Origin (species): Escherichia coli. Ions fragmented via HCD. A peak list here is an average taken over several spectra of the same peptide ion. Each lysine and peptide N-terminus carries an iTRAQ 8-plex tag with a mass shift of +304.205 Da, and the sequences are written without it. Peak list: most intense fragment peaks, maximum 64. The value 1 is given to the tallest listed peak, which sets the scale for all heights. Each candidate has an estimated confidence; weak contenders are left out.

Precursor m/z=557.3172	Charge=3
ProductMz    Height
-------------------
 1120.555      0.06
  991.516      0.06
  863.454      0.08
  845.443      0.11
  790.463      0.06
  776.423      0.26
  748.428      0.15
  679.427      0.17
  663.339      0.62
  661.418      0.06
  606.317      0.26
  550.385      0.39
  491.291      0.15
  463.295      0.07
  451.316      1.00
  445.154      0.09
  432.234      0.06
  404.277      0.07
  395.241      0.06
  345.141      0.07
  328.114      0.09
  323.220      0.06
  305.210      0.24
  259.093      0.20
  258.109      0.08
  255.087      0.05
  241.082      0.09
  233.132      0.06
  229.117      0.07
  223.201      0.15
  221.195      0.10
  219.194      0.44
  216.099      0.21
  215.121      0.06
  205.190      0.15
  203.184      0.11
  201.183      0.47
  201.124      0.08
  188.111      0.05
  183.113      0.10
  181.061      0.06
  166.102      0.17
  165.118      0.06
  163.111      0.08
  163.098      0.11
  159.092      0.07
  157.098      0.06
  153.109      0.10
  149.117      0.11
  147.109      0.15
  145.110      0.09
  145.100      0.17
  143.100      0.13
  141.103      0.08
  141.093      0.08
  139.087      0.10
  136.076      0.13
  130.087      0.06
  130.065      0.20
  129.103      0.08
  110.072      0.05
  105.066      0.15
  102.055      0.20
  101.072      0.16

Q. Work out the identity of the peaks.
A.
  451.32 y1 +K
  550.39 y2 +V
  679.43 y3 +E
  491.29 b1 +W
  606.32 b2 +D
  663.34 b3 +G
  776.42 b4 +L
  863.45 b5 +S
  991.52 b6 +Q
  1120.56 b7 +E
  661.42 y3-H2O
  790.46 y4-NH3
  395.24 y4-H2O^2
  845.44 b5-H2O
  463.30 a1
  748.43 a4
  345.14 internal SQE
  101.07 imm(Q)
  102.06 imm(E)
  159.09 imm(W)
  305.21 whole tag

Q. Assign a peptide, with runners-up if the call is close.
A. WDGLSQEVK - 99%